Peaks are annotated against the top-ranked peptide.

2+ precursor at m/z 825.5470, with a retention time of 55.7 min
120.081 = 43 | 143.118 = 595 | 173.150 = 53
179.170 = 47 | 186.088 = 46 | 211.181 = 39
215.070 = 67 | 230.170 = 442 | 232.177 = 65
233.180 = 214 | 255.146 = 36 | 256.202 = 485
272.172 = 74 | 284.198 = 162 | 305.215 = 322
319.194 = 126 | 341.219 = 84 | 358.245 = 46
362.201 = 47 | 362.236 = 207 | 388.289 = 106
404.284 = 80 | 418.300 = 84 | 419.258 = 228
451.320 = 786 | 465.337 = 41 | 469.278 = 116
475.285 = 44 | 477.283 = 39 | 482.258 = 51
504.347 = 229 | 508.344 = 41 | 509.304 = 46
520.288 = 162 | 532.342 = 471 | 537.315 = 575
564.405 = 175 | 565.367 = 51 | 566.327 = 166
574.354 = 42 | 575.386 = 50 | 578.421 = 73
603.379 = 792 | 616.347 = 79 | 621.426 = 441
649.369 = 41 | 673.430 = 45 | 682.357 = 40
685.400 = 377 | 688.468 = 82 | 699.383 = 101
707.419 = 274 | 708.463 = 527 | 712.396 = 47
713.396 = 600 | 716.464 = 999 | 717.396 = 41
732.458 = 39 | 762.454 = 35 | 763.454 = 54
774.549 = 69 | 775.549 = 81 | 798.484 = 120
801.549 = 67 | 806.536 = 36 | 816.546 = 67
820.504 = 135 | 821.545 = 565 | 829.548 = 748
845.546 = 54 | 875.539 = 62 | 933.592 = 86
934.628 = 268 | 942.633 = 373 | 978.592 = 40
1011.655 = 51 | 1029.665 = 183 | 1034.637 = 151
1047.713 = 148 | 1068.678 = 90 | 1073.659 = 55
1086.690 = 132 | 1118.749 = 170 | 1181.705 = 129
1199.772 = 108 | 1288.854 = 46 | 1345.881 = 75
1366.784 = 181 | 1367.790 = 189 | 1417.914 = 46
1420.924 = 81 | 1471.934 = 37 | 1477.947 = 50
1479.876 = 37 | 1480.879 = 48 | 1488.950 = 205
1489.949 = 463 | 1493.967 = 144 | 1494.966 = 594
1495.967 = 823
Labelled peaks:
  716.464 b5
  603.379 b4
  451.320 y1
  829.548 b6
  821.545 y5
  708.463 y4
  532.342 b3
  621.426 y3
  942.633 b7
  305.215 whole tag
  934.628 y6
  504.347 a3
  419.258 b2
  362.236 b1
  1029.665 b8
  564.405 y2
  1118.749 y8
  1047.713 y7
  1086.690 b9
  1199.772 b10
  1068.678 b9-H2O
  688.468 a5
  801.549 a6
  816.546 parent-H2O(2+)
  1011.655 b8-H2O
  575.386 a4
  1288.854 y10
Ranked matches:
1. (tmtpro)-GGIALILSGLK(tmtpro) [secure, 99%]
Chemical formula: C64[13C]14H138N14[15N]4O19
Monoisotopic mass: 1649.0737 Da
Intensity explained: 45%
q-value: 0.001
Protein: Tripeptidyl-peptidase 2 (TPP2, P29144)
Protein's organism: Homo sapiens
Cleavage: one end was not made by the enzyme
Order not shown by the fragments: none

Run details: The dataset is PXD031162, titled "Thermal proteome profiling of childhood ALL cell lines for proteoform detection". Species: Homo sapiens. Experimental condition: material: cells; health: childhood B cell precursor acute lymphoblastic leukemia; extract: soluble protein after heat treatment; fraction: 56. Cleavage enzyme: trypsin. For these measurements the instrument was Q Exactive HF and fragmentation was done by HCD.